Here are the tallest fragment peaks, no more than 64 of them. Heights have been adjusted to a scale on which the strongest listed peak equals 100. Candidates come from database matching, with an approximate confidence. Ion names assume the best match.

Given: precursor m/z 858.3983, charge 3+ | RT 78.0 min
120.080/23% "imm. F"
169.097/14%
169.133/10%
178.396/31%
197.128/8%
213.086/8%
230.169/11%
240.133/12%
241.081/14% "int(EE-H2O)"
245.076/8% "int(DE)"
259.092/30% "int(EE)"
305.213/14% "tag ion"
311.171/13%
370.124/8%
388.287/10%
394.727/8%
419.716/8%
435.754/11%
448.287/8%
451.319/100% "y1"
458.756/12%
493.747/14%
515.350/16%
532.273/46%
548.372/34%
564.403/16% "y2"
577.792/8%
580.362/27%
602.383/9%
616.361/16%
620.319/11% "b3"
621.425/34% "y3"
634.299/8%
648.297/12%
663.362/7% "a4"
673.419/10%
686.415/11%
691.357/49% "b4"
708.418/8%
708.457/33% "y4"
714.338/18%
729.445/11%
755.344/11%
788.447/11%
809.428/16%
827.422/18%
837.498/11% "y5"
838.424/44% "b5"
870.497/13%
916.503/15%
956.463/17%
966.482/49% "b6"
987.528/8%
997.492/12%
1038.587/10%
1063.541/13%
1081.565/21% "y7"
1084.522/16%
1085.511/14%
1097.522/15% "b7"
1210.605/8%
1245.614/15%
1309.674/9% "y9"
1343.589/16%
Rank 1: (+304.21)-GEEAFQMS(+79.97)EVDEESGLK(+304.21)
Certainty: very likely, 90%
Mods: a TMTpro tag on the N-terminus, phosphorylation on S8 and a TMTpro tag on K17 | Precursor error: -6.6 ppm | Matched intensity: 44% | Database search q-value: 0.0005 | Protein match: Zinc finger protein 638 (ZNF638, Q14966)

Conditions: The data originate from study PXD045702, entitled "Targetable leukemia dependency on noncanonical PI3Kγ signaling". The material is from Homo sapiens. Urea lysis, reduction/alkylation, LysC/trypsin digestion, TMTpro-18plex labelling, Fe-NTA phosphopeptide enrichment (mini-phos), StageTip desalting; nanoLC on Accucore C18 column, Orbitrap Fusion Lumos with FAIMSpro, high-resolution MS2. Recorded for this sample: extract: phosphopeptide enrichment (Fe-NTA). Digest: trypsin. Spectra were recorded on Orbitrap Fusion Lumos using HCD fragmentation.